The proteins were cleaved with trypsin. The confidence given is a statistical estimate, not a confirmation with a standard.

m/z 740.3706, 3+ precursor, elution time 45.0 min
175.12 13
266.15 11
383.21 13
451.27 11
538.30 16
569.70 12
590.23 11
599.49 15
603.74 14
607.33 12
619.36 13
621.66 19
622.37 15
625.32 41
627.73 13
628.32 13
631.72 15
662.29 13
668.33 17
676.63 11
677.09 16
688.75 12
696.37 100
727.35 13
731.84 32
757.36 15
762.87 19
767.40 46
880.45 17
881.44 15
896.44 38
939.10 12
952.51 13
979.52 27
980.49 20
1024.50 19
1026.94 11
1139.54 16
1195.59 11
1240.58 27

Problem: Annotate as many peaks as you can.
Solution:
175.12 y_1
451.27 y_3
538.30 y_4
767.40 y_7
896.44 y_8
1024.50 y_9
1139.54 y_10
1240.58 y_11
696.37 b_6
880.45 b_8
979.52 b_9
1195.59 b_11

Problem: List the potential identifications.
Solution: AEREPLPSVTDQEAASSLYR
Certainty: 99%
Alternative assignments: none

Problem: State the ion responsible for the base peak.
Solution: Ion b_6 is the peak at m/z 696.37: the first 6 residues (AEREPL), charge 1+.

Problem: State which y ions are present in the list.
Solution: y1, y3, y4, y7, y8, y9, y10 and y11.